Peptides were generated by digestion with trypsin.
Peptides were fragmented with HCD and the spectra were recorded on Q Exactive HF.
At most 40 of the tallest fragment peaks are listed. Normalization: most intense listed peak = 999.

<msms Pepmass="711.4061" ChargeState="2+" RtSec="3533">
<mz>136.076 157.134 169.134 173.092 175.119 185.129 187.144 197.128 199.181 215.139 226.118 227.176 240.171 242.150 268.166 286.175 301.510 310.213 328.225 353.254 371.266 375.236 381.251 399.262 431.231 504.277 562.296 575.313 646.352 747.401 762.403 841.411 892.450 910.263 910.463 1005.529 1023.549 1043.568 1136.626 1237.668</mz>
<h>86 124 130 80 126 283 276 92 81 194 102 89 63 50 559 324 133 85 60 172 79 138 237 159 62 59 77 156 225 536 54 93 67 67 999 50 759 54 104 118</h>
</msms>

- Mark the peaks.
  175.119 -> y(1), 375.236 -> y(3), 504.277 -> y(4), 575.313 -> y(5), 646.352 -> y(6), 747.401 -> y(7), 910.463 -> y(8), 1023.549 -> y(9), 1136.626 -> y(10), 1237.668 -> y(11), 185.129 -> b(2), 286.175 -> b(3), 399.262 -> b(4), 892.450 -> y(8)-H2O, 1005.529 -> y(9)-H2O, 268.166 -> b(3)-H2O, 381.251 -> b(4)-H2O, 157.134 -> a(2), 371.266 -> a(4), 173.092 -> internal AT, 187.144 -> internal TI-CO, 197.128 -> internal TI-H2O, 199.181 -> internal IL-CO, 215.139 -> internal TI, 227.176 -> internal IL, 310.213 -> internal TIL-H2O, 328.225 -> internal TIL, 136.076 -> imm(Y)

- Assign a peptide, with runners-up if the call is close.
  1. LATILYTAAESLR - 99%

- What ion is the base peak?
  m/z 910.463 represents y(8), namely the last 8 residues (YTAAESLR), charge 1+.

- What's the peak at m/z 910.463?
  Peak at m/z 910.463, assigned y(8): the last 8 residues (YTAAESLR), charge 1+.